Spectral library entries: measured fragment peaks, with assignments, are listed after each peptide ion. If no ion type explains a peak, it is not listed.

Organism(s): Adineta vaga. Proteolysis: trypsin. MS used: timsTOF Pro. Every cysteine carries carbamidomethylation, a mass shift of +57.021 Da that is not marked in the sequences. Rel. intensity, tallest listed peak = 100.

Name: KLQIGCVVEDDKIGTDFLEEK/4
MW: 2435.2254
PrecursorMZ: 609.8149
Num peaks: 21
333.184 13 y5++
370.245 39 b3+
405.199 23 y3+
432.228 12 y11+++
518.288 12 y4+
523.326 16 b5-NH3+
540.355 41 b5+
647.830 26 y11++
665.349 46 y5+
683.360 30 b6-NH3+
700.382 95 b6+
705.353 16 y12++
760.859 31 y13-H2O++
769.867 65 y13++
770.366 76 y13++ isotope
771.453 22 a7+
799.454 100 b7+
819.404 58 y14++
819.903 79 y14++ isotope
898.521 13 b8+
938.447 62 y8+
Confidence in the match: 99%